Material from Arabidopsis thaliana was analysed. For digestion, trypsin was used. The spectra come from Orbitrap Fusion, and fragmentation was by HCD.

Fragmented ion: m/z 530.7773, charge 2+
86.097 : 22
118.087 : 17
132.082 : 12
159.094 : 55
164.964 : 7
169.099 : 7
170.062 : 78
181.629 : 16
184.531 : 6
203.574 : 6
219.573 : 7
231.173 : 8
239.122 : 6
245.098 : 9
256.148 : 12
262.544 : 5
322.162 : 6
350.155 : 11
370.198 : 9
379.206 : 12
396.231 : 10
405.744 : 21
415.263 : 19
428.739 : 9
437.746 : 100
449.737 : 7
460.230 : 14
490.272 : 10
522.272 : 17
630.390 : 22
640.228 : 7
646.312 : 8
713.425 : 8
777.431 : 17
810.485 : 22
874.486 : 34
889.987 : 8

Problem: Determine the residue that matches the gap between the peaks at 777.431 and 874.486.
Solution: A residue mass of 97.053, that of proline (P), matches the observed gap of 97.055.

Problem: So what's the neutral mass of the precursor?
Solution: Neutral mass: 1059.540 Da; formula: (m/z − 1.00728) × 2.

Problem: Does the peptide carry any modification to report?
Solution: Yes, the peptide bears oxidation on M3.

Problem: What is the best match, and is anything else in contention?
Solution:
1) WPM(ox)SKPSLV, confident

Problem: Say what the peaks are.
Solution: 86.10 = imm(L/I) | 118.09 = y1 | 159.09 = imm(W) | 231.17 = y2 | 245.10 = int. PM(ox) | 256.15 = a2 | 405.74 = y8-CH4SO^2+ | 415.26 = y4 | 428.74 = y8-H2O^2+ | 437.75 = y8^2+ | 460.23 = int. PM(ox)SK | 522.27 = parent-NH3^2+ | 630.39 = y6 | 646.31 = b5 | 777.43 = y7 | 810.49 = y8-CH4SO | 874.49 = y8